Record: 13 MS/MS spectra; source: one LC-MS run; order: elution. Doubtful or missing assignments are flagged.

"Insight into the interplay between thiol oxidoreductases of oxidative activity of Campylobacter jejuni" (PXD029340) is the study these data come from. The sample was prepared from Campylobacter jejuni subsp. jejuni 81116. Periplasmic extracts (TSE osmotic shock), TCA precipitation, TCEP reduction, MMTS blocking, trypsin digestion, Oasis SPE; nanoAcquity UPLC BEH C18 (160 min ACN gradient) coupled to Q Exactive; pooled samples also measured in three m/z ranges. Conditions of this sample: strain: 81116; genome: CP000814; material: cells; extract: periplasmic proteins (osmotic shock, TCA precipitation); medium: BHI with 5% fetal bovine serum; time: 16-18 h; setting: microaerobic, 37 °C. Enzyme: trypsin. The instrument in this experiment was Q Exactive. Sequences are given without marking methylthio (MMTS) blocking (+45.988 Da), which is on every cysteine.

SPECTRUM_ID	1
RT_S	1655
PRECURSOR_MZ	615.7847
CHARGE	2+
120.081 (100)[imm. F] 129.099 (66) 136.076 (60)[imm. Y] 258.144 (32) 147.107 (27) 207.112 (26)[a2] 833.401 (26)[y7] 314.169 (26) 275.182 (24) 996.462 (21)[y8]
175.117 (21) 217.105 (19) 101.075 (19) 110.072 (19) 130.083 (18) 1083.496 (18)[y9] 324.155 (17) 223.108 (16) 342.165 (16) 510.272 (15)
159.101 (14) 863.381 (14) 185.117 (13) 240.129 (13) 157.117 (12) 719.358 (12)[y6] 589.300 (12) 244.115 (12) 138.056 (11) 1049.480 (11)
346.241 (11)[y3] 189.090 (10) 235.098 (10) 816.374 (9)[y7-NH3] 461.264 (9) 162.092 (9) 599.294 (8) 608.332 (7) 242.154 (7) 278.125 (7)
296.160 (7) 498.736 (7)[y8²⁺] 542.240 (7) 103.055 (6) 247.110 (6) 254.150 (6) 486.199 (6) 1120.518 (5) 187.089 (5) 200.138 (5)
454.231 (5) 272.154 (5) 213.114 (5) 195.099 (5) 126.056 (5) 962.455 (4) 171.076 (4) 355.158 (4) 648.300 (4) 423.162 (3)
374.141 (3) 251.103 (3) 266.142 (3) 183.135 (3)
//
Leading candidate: FSYNEEDAKK, very likely
Modifications: none
Observed mass: 1229.555 Da

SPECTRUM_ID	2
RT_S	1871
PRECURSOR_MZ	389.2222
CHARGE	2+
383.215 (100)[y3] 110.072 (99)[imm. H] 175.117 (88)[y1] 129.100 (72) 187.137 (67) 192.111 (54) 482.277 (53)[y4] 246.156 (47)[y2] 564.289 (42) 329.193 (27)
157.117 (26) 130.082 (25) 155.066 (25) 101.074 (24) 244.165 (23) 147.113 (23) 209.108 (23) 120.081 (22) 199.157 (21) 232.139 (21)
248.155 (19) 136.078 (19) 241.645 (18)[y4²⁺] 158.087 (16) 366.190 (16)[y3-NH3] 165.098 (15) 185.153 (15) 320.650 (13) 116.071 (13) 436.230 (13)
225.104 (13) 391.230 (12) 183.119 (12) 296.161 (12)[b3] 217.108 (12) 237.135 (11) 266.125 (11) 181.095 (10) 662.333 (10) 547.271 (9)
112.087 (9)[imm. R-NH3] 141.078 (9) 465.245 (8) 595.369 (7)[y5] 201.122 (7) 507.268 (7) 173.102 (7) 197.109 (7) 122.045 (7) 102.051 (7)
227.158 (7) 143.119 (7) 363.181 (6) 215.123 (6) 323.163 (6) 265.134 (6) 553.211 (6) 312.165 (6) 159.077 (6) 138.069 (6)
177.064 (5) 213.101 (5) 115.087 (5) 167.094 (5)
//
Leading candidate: (pyro)-QALVHAR, likely
Observed mass: 776.430 Da

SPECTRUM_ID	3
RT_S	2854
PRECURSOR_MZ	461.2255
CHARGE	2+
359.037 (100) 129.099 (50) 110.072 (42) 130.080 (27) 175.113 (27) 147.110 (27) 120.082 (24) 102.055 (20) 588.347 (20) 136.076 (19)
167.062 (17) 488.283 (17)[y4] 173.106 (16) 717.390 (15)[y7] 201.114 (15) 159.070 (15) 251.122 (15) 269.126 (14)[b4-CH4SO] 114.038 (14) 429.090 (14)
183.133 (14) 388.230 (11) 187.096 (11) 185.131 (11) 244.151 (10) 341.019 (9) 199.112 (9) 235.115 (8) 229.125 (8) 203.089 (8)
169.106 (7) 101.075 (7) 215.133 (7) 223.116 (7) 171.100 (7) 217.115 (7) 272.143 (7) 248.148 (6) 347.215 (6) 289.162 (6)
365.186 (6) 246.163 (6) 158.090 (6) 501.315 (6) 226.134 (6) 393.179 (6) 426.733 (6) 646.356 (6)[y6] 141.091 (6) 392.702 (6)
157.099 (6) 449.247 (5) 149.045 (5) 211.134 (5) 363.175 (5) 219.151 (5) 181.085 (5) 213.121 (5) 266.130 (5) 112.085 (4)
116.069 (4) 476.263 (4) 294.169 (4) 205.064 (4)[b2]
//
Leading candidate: M(ox)GAGTNVQK, toss-up
Observed mass: 920.436 Da

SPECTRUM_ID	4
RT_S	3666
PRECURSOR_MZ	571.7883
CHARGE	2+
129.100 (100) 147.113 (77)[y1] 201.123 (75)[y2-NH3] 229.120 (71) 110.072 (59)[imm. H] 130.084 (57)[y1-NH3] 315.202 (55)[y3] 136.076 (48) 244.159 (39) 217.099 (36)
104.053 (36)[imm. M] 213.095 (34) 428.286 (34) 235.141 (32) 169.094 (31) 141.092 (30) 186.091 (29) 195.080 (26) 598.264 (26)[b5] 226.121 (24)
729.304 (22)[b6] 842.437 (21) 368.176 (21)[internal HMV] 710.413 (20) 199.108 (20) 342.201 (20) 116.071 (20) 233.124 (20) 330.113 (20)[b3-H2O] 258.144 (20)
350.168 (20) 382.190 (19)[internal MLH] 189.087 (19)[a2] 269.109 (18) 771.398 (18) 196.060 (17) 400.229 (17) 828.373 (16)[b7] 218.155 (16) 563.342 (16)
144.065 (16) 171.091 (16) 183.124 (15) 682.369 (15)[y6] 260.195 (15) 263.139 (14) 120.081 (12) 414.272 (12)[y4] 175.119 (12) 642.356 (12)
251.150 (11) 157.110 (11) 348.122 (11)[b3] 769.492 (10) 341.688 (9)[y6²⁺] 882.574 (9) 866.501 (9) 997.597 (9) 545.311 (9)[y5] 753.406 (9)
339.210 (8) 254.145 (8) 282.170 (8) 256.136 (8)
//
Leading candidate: DTMLHMVPAK, near certain
Modifications: none
Observed mass: 1141.562 Da

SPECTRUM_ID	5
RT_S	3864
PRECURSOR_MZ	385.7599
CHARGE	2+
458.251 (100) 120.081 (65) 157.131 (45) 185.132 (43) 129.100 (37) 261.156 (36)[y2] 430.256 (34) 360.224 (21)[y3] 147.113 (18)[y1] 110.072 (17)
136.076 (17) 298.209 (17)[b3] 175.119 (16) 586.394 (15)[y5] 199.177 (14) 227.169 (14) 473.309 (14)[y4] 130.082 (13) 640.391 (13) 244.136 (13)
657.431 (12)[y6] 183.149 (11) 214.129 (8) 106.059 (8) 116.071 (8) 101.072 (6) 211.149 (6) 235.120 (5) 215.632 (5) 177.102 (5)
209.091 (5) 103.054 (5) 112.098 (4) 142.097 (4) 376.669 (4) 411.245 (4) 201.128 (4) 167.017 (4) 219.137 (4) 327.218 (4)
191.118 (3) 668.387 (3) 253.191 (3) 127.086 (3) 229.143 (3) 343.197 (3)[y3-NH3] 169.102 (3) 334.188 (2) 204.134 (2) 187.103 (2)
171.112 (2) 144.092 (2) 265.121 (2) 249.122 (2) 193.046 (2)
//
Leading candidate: LALLVNK, very likely
Modifications: none
Observed mass: 769.505 Da

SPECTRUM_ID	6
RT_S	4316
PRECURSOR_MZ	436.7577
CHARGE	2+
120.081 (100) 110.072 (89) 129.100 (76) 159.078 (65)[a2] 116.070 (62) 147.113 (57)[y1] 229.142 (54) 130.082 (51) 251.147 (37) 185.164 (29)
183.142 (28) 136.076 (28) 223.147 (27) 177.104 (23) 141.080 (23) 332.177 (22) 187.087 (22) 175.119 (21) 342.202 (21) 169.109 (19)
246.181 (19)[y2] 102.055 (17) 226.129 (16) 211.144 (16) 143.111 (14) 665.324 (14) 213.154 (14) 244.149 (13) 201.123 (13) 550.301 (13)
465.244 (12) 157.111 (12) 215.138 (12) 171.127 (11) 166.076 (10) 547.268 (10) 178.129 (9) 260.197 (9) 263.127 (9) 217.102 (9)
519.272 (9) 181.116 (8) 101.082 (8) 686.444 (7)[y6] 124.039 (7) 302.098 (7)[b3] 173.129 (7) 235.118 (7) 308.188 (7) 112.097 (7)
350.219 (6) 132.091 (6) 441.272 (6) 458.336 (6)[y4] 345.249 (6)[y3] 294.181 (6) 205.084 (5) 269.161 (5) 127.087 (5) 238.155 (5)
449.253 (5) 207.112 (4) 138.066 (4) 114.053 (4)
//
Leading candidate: DADLLVVK, very likely
Modifications: none
Observed mass: 871.501 Da

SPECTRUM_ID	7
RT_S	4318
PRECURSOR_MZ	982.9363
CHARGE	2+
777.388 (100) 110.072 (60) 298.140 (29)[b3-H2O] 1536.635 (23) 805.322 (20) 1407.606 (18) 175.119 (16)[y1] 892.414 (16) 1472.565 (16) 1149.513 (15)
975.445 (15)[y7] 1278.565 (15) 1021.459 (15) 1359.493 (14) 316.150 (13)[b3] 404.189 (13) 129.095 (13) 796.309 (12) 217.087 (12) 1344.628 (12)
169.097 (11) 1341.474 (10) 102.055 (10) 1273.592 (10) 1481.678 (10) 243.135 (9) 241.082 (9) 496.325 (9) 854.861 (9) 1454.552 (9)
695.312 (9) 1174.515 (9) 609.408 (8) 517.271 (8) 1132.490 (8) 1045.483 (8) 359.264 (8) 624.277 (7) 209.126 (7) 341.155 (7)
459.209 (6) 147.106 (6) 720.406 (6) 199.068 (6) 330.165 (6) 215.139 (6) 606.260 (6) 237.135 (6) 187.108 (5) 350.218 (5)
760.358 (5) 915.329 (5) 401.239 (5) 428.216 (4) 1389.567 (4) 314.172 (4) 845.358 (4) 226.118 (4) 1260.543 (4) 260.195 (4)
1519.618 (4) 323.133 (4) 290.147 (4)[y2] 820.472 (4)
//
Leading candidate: SLDYNFSYFFDIYDR, toss-up
Observed mass: 1963.858 Da

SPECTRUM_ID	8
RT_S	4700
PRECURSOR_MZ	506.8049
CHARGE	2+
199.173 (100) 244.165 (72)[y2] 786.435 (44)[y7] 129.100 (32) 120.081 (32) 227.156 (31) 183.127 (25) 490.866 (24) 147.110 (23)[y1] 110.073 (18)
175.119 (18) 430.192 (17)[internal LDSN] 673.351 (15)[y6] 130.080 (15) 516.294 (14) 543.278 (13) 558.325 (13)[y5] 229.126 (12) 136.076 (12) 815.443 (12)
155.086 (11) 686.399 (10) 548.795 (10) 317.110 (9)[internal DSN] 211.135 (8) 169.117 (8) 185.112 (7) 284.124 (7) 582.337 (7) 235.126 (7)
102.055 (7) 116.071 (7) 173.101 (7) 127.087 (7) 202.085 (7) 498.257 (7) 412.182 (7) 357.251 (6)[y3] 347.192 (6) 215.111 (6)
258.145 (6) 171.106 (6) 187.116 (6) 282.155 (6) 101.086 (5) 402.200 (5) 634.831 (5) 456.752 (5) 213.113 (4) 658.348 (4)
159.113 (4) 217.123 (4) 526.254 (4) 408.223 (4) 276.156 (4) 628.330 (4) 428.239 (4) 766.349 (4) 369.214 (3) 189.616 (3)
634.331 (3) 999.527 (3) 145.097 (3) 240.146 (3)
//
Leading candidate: LILDSNLPK, very likely
Modifications: none
Observed mass: 1011.595 Da

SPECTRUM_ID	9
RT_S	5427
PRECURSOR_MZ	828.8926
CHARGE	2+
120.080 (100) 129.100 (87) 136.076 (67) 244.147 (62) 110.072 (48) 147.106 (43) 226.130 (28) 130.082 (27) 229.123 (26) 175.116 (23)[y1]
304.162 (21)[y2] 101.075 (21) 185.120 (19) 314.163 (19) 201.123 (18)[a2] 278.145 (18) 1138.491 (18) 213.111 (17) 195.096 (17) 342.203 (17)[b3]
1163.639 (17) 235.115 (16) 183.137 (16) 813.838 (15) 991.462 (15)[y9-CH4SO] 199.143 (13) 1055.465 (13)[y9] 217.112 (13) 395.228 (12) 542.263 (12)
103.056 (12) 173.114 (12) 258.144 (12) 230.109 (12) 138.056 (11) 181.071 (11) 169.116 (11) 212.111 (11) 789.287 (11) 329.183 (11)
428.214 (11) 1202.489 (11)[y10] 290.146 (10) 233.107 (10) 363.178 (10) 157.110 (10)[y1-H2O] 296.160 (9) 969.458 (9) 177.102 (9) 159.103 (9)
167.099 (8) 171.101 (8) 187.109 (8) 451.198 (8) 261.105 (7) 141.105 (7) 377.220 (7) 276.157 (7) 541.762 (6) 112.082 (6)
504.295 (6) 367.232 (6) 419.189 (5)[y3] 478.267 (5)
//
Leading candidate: IDLIM(ox)SSM(ox)TITDER, likely
Observed mass: 1655.771 Da

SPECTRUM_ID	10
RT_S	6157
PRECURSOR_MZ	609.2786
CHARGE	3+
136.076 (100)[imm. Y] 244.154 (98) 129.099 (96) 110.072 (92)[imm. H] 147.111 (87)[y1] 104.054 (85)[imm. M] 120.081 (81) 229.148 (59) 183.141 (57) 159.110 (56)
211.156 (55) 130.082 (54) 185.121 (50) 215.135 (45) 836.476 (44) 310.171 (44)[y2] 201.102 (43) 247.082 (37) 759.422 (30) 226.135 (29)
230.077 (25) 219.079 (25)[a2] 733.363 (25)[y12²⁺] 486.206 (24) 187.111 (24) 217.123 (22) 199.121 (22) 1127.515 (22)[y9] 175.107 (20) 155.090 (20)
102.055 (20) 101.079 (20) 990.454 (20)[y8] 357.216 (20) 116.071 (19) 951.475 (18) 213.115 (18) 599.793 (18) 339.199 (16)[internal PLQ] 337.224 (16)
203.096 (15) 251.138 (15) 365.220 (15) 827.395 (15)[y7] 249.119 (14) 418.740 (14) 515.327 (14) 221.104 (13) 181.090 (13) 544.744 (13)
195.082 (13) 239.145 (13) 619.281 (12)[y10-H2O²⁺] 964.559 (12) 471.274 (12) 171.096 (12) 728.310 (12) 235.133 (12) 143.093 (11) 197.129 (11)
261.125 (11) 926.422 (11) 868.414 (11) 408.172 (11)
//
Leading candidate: MDNPLQHYTADMVYK, very likely
Modifications: none
Observed mass: 1824.814 Da

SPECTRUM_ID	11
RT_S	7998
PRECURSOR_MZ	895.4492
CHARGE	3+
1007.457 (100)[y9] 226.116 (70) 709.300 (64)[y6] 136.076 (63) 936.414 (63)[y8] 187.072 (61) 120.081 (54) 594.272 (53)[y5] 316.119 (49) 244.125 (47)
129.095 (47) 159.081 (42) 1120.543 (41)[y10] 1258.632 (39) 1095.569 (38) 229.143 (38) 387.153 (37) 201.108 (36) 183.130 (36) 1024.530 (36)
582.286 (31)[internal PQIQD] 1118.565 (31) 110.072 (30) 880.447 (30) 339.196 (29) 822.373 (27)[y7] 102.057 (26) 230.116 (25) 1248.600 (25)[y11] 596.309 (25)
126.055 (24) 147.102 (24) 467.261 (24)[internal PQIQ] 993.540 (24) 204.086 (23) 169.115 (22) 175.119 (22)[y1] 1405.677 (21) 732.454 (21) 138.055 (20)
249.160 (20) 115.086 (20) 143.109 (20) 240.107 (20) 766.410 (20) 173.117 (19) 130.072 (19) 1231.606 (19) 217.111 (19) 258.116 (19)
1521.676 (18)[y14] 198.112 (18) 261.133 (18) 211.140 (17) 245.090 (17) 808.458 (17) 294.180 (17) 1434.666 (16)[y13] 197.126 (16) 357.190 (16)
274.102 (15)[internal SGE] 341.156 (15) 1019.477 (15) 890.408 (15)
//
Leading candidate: AVPQIQDLANISGEQIANIDSSNMR, very likely
Modifications: none
Observed mass: 2683.326 Da

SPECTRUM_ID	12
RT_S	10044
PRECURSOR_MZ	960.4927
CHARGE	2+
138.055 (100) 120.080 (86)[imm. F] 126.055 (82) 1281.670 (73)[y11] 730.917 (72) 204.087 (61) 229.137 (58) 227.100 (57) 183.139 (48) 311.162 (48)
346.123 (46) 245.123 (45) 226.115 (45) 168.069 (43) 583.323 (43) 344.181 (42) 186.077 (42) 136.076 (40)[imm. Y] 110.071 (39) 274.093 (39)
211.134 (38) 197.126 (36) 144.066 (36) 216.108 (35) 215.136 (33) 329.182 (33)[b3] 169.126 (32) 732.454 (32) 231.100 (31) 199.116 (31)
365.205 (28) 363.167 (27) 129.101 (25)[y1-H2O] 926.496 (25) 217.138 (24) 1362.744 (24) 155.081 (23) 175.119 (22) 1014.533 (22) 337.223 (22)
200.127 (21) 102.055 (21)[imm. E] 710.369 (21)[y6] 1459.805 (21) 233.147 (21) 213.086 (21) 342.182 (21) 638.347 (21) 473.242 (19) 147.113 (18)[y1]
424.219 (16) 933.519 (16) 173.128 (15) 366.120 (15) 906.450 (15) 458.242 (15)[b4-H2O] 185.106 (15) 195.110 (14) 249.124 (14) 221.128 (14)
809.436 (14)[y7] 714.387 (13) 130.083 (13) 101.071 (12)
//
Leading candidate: INTFYPFVEVSFELSK, likely
Observed mass: 1918.971 Da

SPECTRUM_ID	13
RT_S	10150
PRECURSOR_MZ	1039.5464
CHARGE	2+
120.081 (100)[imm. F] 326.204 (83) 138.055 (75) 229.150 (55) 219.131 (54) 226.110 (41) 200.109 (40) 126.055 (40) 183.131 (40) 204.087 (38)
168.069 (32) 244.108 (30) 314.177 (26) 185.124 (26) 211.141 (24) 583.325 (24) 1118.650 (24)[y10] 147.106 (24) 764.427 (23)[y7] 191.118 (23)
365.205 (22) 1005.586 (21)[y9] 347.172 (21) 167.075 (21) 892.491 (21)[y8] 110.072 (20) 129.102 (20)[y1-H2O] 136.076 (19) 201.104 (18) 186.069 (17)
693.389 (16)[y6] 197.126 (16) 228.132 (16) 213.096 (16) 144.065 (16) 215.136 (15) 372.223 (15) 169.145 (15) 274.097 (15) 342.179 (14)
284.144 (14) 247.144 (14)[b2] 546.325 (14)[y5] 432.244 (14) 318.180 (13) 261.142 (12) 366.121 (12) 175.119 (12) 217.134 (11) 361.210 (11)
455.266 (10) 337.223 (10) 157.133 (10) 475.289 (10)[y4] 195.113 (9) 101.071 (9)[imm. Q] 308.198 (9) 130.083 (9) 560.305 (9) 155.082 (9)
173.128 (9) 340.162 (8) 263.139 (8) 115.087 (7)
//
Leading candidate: FVNENNLELLQAFANTLK, very likely
Modifications: none
Observed mass: 2077.078 Da